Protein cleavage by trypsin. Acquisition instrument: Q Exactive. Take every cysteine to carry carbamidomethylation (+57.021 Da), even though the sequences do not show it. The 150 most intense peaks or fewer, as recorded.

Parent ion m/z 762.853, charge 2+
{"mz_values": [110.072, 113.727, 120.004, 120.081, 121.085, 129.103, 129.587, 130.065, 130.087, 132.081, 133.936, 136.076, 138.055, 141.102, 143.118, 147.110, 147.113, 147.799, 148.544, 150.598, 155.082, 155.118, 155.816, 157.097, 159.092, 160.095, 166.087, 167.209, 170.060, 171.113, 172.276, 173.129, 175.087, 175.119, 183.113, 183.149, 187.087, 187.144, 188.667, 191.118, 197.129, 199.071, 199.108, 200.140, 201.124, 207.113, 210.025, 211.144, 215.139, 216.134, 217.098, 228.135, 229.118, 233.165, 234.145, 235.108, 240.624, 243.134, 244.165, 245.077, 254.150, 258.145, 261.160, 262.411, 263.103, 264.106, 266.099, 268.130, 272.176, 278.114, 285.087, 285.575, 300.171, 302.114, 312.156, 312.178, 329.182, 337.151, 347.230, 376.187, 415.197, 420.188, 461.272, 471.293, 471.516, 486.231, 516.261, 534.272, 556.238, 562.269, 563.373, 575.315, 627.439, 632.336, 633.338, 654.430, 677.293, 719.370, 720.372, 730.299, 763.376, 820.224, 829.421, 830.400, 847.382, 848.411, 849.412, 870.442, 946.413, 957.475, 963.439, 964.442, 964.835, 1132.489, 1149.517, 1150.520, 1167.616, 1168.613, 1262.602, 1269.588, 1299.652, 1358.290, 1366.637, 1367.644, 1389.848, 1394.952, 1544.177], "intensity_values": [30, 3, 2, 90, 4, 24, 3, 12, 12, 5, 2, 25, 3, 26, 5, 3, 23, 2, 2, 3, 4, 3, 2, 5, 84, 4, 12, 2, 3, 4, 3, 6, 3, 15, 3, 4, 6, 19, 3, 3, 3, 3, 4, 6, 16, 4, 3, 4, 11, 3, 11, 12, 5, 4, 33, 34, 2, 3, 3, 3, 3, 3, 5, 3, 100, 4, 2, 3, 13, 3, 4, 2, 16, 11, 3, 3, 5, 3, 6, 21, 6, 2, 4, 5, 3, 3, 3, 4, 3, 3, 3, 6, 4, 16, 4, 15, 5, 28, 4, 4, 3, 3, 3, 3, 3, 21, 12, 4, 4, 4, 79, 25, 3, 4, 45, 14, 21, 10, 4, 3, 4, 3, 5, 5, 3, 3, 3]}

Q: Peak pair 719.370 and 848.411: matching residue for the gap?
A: gap=129.041; residue=glutamate (E); residue mass=129.043

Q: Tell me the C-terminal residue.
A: Lysine, i.e. K.

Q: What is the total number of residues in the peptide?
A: Number of residues: 13.

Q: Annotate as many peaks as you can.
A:
147.113  y(1) +K
234.145  y(2) +S
347.230  y(3) +L
461.272  y(4) +N
575.315  y(5) +N
632.336  y(6) +G
719.370  y(7) +S
848.411  y(8) +E
963.439  y(9) +D
1149.517  y(10) +W
1262.602  y(11) +L
263.103  b(2) +FD
376.187  b(3) +L
562.269  b(4) +W
677.293  b(5) +D
129.103  y(1)-18
130.087  y(1)-17
216.134  y(2)-18
830.400  y(8)-18
946.413  y(9)-17
1132.489  y(10)-17
235.108  a(2)
534.272  a(4)
173.129  int. LS-28
183.113  int. LS-18
200.140  int. NL-28
201.124  int. LS
228.135  int. NL
229.118  int. DL
245.077  int. DE
272.176  int. LW-28
300.171  int. LW
302.114  int. WD
415.197  int. DLW
120.081  Imm-F
159.092  Imm-W
121.085  Imm-F iso1
160.095  Imm-W iso1
264.106  b(2) iso1
633.338  y(6) iso1
720.372  y(7) iso1
849.412  y(8) iso1
964.442  y(9) iso1
1150.520  y(10) iso1

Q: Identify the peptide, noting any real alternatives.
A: FDLWDESGNNLSK
Confidence: confident, 99%
Alternative assignments: n/a